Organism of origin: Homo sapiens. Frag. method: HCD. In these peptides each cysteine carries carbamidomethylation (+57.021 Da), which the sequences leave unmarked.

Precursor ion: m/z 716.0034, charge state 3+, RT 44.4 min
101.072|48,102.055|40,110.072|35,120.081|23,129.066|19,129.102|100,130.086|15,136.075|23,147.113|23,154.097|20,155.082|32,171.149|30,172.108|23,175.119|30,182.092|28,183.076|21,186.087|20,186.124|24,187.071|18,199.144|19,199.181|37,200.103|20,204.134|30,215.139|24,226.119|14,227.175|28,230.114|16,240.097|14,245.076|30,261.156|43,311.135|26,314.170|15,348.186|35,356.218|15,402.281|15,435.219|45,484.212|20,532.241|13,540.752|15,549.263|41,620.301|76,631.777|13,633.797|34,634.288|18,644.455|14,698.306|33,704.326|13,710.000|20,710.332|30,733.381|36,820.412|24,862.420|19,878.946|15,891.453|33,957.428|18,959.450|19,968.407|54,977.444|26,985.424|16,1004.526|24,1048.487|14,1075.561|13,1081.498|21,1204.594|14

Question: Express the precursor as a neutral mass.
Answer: Computed: 2144.988 Da. Method: (m/z − 1.00728) × 3.

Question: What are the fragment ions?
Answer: y2 +KG at 204.13, y3 +G at 261.16, y4 +S at 348.19, y5 +S at 435.22, y6 +N at 549.26, y7 +A at 620.30, y8 +I at 733.38, y9 +E at 862.42, y10 +D at 977.44, y11 +A at 1048.49, b2 +QA at 200.10, b8 at 985.42, y2-H2O at 186.12, y6-NH3 at 532.24, y10-H2O at 959.45, b2-H2O at 182.09, b2-NH3 at 183.08, b3-NH3 at 311.14, b8-NH3 at 968.41, b8-H2O^2 at 484.21, b9-NH3 at 1081.50, b9-H2O^2 at 540.75, b11-H2O^2 at 633.80, b11-NH3^2 at 634.29, b12-H2O^2 at 698.31, a1 at 101.07, a2 at 172.11, precursor-H2O^3 at 710.00, precursor-NH3^3 at 710.33, int AN at 186.09, int AD at 187.07, int DE at 245.08, int ELA at 314.17, immonium E at 102.06

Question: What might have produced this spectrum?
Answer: {"QAQQERDELADEIANSSGKG": "99%"}

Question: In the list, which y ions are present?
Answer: y2, y3, y4, y5, y6, y7, y8, y9, y10 and y11.

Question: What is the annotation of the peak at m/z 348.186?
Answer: For m/z 348.186, the assignment is y4: the last 4 residues (SGKG), charge 1+.

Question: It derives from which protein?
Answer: Myosin-9 (MYH9, P35579), residues 1698 to 1717.